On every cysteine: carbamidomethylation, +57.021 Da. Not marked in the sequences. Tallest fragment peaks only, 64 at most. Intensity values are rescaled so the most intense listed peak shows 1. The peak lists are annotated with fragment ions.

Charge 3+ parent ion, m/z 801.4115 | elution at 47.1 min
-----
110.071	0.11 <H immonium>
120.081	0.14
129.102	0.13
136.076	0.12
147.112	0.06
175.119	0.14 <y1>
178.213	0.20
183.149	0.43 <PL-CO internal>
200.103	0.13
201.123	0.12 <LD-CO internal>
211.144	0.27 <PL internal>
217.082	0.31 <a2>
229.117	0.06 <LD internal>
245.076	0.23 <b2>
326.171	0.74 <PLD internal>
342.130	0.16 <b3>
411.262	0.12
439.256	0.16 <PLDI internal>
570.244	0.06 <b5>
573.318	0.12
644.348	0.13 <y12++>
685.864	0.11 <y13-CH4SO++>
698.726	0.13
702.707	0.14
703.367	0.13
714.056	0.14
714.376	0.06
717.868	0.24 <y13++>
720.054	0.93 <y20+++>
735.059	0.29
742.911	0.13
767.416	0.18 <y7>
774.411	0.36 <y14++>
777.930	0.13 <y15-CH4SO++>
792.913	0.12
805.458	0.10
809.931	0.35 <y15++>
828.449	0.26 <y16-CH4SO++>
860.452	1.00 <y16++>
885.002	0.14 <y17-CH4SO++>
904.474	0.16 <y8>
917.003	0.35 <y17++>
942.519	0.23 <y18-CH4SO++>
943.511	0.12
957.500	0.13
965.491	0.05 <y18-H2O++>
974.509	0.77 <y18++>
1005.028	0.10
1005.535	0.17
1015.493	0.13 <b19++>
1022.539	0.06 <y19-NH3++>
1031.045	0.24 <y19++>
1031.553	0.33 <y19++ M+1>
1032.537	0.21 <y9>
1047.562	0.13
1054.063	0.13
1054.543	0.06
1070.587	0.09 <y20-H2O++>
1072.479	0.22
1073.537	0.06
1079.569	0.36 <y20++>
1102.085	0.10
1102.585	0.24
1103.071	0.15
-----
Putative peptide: DEPLDITALM(ox)AAIQHGHEAVVR 99%
Molecular formula: C103H168N30O34S
Mass error: +2.8 ppm
Explained intensity: 71%
Bonds covered: 14 of 21
Order not shown by the fragments: D1-E2, A11-I13, G16-A19

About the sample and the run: Recorded for this sample: run type: standard; material: synthetic tryptic peptide pool. Fragment spectra were generated by HCD and measured on Orbitrap Fusion ETD. Sample: chemically synthesised peptides.